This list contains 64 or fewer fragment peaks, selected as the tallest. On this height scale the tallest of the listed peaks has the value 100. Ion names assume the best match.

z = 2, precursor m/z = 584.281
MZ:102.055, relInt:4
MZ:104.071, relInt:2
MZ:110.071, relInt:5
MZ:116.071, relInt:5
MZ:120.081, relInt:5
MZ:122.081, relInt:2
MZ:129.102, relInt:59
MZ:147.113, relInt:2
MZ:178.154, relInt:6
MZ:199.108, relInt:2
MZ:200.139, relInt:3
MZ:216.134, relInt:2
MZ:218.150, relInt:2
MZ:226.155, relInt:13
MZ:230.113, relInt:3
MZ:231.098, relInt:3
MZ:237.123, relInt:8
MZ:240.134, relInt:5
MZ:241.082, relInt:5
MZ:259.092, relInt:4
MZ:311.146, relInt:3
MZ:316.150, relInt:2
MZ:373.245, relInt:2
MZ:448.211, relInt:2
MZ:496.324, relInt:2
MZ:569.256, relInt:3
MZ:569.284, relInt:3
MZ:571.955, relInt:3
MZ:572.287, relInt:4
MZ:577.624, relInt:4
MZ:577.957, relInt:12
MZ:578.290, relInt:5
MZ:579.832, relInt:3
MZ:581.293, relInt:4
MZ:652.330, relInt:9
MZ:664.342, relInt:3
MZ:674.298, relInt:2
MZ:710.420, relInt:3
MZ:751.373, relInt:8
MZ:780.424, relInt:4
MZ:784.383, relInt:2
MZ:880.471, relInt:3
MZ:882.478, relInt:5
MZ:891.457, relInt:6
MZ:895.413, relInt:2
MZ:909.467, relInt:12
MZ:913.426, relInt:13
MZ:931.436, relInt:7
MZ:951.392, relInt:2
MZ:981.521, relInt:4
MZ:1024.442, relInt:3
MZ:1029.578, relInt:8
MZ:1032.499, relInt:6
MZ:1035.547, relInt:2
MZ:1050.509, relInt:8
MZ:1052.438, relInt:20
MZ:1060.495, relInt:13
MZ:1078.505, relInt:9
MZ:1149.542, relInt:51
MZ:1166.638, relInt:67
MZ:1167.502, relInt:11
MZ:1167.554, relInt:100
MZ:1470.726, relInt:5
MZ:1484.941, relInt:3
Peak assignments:
102.055	a(1)
120.081	imm F
231.098	a(2)
237.123	y(2)
241.082	b(2)-H2O
259.092	b(2)
569.256	b(5)-H2O
581.293	y(5)
652.330	y(6)
674.298	b(6)
780.424	y(7)
784.383	b(7)-H2O
891.457	y(8)-H2O
909.467	y(8)
913.426	b(8)-H2O
931.436	b(8)
1050.509	a(9)
1060.495	b(9)-H2O
1078.505	b(9)
1167.554	parent
Top candidate: EEEKASKEFA [0.99]
PTMs: none
Chemical formula: C50H78N12O20
Calculated mass: 1166.5455 Da
Matched intensity: 38%
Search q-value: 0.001
Source protein: WW domain-binding protein 4 (WBP4, O75554)
Residues: 57-66
Organism: Homo sapiens
Neutral mass: 1166.547 Da

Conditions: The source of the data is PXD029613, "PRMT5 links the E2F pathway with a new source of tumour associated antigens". Sampled organism(s): Homo sapiens. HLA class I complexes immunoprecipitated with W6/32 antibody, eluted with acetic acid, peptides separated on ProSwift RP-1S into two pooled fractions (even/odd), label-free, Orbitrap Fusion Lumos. These are peptides measured without any protease digest. Data acquired on Orbitrap Fusion Lumos.